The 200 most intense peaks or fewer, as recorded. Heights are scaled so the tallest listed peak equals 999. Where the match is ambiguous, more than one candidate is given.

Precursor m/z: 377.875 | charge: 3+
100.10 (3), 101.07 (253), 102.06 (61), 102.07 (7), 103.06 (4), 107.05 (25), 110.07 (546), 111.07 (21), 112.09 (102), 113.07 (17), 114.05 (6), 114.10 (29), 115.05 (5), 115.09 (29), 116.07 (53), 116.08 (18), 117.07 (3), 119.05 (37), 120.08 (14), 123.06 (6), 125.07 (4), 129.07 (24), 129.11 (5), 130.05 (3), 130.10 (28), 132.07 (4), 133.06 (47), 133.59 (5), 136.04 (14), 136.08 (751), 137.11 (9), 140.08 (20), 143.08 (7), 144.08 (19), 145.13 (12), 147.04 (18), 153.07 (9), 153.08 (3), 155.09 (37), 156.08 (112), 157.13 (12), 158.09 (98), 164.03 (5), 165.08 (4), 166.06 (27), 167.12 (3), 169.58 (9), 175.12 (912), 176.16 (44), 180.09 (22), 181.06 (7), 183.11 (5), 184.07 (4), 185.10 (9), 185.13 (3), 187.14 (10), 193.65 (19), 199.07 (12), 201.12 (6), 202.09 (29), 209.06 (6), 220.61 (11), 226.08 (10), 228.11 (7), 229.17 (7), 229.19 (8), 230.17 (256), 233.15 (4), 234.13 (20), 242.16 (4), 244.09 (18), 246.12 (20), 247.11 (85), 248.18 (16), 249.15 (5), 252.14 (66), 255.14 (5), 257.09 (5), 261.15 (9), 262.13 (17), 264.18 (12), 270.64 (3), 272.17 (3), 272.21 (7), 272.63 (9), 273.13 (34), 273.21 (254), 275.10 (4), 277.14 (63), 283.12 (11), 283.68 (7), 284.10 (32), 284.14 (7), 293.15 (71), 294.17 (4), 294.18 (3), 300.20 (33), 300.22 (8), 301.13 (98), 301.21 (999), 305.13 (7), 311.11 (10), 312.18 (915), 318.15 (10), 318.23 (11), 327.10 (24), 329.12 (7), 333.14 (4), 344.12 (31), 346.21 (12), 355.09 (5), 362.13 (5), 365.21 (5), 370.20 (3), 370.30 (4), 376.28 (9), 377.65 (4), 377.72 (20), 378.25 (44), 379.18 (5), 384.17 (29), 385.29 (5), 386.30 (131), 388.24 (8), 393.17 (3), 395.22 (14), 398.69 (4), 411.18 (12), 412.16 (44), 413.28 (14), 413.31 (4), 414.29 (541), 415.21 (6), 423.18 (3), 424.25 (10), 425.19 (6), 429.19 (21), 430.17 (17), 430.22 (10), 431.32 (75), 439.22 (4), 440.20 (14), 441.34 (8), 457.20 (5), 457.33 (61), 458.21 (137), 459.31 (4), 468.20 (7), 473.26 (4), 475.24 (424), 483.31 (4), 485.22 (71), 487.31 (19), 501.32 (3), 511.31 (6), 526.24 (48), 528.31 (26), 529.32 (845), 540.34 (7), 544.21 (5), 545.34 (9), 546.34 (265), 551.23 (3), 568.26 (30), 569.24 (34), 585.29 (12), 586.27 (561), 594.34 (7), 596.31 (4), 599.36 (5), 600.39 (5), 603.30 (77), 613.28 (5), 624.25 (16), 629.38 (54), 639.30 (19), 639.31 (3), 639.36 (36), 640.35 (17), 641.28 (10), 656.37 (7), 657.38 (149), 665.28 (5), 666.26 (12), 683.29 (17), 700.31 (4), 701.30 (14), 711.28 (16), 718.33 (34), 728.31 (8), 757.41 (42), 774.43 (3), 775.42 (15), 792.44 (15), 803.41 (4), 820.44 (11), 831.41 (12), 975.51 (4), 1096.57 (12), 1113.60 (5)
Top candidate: (+229.16)-ALDQYHR
Certainty: very high, 99%
Close rivals: -
Modified residues: a TMT 6/10/11-plex tag on the N-terminus
Chemical formula: C47[13C]4H79N14[15N]O14
Cleavages seen: 6 of 6
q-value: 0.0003
Measured neutral mass: 1130.603 Da
Residues the ladder does not order: none
Peak identities: 301.21 b1, 312.18 y2, 175.12 y1, 529.32 b3, 136.08 immonium Y, 586.27 y4-NH3, 110.07 immonium H, 414.29 b2, 475.24 y3, 230.17 intact tag, 273.21 a1, 101.07 immonium Q, 657.38 b4, 458.21 y3-NH3, 386.30 a2, 112.09 immonium R-NH3, 301.13 int YH, 158.09 y1-NH3, 603.30 y4, 629.38 a4, 639.36 b4-H2O, 718.33 y5, 273.13 int YH-CO, 429.19 int QYH, 111.07 immonium H M+1, 244.09 int DQ, 640.35 b4-NH3, 792.44 a5, 701.30 y5-NH3, 831.41 y6, 585.29 y4-H2O, 820.44 b5, 102.07 immonium Q M+1, 511.31 b3-H2O, 129.11 immonium R, 544.21 int DQYH, 803.41 b5-NH3, 700.31 y5-H2O, 294.17 y2-H2O, 501.32 a3

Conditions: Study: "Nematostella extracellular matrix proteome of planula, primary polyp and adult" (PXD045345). The analysed material came from Nematostella vectensis. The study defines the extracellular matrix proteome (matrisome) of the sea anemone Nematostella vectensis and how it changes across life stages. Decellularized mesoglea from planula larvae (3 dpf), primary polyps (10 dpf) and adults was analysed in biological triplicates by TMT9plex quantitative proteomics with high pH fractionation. The sample: material: decellularized mesoglea (extracellular matrix). The digestion used trypsin. Instrument used: Q Exactive.